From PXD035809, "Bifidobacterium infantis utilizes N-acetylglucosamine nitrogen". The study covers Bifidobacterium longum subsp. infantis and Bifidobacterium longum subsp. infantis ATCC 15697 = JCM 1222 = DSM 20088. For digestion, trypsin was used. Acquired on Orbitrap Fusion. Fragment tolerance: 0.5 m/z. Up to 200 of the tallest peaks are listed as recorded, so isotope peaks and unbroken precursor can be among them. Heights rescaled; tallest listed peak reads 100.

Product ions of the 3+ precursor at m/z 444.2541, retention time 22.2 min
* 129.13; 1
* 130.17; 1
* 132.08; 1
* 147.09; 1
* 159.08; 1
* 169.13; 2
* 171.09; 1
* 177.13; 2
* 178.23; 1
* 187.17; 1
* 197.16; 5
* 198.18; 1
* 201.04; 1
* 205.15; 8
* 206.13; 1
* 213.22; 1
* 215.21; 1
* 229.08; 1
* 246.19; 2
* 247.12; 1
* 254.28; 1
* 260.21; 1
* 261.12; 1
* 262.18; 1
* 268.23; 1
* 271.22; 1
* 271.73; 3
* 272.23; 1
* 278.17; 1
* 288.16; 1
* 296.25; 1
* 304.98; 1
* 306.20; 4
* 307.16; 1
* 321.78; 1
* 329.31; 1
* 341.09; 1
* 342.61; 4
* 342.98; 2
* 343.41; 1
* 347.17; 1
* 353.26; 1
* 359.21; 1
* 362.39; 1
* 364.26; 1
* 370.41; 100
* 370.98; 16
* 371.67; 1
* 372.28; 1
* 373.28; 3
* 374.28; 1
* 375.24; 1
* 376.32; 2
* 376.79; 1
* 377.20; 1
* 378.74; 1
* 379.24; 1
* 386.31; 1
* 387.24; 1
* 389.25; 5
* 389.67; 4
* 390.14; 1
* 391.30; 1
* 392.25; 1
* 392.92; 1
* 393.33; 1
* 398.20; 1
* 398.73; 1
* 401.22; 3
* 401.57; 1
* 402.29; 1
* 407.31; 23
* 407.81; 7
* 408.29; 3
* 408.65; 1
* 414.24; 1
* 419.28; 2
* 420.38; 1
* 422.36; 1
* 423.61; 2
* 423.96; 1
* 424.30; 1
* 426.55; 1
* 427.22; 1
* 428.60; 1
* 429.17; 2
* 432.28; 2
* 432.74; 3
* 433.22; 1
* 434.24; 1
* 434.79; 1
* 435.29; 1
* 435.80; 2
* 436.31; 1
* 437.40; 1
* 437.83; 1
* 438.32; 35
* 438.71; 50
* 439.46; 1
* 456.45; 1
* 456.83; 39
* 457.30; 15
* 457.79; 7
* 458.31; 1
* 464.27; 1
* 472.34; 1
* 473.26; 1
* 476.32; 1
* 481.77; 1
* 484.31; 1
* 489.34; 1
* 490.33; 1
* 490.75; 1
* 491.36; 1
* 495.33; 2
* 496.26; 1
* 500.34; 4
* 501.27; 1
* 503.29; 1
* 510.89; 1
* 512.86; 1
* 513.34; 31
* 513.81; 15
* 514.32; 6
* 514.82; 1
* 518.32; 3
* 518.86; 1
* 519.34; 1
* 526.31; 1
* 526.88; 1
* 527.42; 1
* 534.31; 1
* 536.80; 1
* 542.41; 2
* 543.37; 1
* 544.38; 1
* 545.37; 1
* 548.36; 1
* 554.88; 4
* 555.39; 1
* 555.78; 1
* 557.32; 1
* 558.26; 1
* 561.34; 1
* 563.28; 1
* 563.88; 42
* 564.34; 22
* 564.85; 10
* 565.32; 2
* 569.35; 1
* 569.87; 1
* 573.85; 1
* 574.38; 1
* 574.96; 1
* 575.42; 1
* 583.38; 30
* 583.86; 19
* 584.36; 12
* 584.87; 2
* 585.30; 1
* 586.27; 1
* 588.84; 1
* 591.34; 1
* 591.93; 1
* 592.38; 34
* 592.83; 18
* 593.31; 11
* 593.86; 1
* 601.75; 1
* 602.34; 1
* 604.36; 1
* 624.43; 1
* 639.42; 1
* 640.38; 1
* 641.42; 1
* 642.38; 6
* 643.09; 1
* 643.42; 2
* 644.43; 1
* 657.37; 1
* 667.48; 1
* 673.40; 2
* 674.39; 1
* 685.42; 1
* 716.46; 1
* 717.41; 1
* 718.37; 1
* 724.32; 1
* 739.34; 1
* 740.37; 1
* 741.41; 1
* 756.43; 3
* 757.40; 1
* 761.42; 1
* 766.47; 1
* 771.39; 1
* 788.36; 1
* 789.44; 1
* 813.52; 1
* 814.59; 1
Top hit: FGTLVGVDRPAAK
Conf.: 99%
Chemical formula: C60H99N17O17 | Calculated mass: 1329.7405 Da | Precursor mass error: -0.0 ppm | Share of listed intensity explained: 32% | Bonds covered: 6 of 12 | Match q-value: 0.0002 | Protein match: Trigger factor (tig, B7GSV7) | Position in protein: 153-165 | Species: Bifidobacterium longum | Order not shown by the fragments: V7-K13
Assignments: 177.13 = a2+, 205.15 = b2+, 306.20 = b3+, 401.22 = b4-H2O+, 407.31 = y8++, 438.32 = precursor-H2O+++, 456.83 = y9++, 500.34 = b5-H2O+, 501.27 = b5-H2O+ isotope, 513.34 = y10++, 518.32 = b5+, 563.88 = y11++, 592.38 = y12++, 756.43 = y7+, 757.40 = y7+ isotope